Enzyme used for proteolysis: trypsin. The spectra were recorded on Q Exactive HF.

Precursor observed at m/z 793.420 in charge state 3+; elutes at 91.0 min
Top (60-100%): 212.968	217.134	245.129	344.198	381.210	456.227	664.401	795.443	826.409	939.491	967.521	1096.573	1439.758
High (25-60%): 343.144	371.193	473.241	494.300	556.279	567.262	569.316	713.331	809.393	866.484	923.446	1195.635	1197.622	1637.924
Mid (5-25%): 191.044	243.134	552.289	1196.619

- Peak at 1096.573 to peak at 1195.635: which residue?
  The interval measures 99.062 and matches valine (V), residue mass 99.068.

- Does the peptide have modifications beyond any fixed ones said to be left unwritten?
  None.

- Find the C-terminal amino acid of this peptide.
  Lysine, symbol K.

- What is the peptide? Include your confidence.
  1. LEQPMNLIPFVETAMGLLSFK, 99%

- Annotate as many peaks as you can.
  245.129 (int. PF), 795.443 (y7+), 664.401 (y6+), 217.134 (int. PF-CO), 967.521 (y9+), 344.198 (int. PFV), 456.227 (int. PMNL), 1096.573 (y10+), 826.409 (b7+), 939.491 (b8+), 1439.758 (y13+), 381.210 (y3+), 473.241 (int. PFVE), 1195.635 (y11+), 343.144 (int. PMN), 866.484 (y8+), 713.331 (b6+), 494.300 (y4+), 809.393 (b7-NH3+), 371.193 (b3+), 243.134 (b2+)

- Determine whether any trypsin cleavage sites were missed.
  Zero missed sites.

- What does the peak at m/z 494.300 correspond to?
  m/z 494.300 is identified as y4+, representing the last 4 residues (LSFK), charge 1+.

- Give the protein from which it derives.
  Citramalyl-CoA lyase, mitochondrial (CLYBL, A6QL68), residues 161 to 181 (other genes whose proteins hold it: 1).

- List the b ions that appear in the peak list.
  b2, b3, b6, b7 and b8.